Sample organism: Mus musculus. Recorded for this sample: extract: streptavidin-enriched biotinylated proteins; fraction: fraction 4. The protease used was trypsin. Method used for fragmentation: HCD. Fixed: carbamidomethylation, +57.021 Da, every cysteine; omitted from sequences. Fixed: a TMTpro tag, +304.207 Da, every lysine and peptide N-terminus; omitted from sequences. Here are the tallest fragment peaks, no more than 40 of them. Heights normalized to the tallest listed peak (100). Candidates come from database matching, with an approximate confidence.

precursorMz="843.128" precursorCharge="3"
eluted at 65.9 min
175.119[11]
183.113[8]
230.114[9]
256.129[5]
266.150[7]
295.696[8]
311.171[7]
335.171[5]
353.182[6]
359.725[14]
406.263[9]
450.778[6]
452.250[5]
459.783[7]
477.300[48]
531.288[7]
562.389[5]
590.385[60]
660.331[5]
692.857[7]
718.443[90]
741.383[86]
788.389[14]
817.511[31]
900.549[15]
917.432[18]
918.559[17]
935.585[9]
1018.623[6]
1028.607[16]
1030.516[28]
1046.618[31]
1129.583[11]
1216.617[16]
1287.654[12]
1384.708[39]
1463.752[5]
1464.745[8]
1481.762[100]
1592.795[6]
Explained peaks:
1481.76	y13
718.44	b4
741.38	y13++
590.39	b3
477.30	b2
1384.71	y12
1046.62	b7
817.51	b5
1030.52	y8
917.43	y7
918.56	b6
1216.62	y10
1028.61	b7-H2O
900.55	b6-H2O
788.39	y6
1287.65	y11
175.12	y1
1129.58	y9
406.26	b1
230.11	int(TQ)
1464.75	y13-NH3
266.15	y4++
531.29	y4
692.86	y12++
353.18	int(PPAS)
1018.62	a7
1592.80	y14-NH3
452.25	int(PPASV)
256.13	int(PAS)
562.39	a3
1463.75	y13-H2O
660.33	y5
Best hit: TAIQVTQPPASVLEQEQVER, 99%
Molecular formula: C103[13C]7H184N28[15N]2O37
Calculated monoisotopic mass: 2526.3614 Da
Intensity explained: 92%
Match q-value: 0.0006
Observed mass: 2526.362 Da
Specificity: one end was not made by the enzyme
Order taken from the database: Q17-E19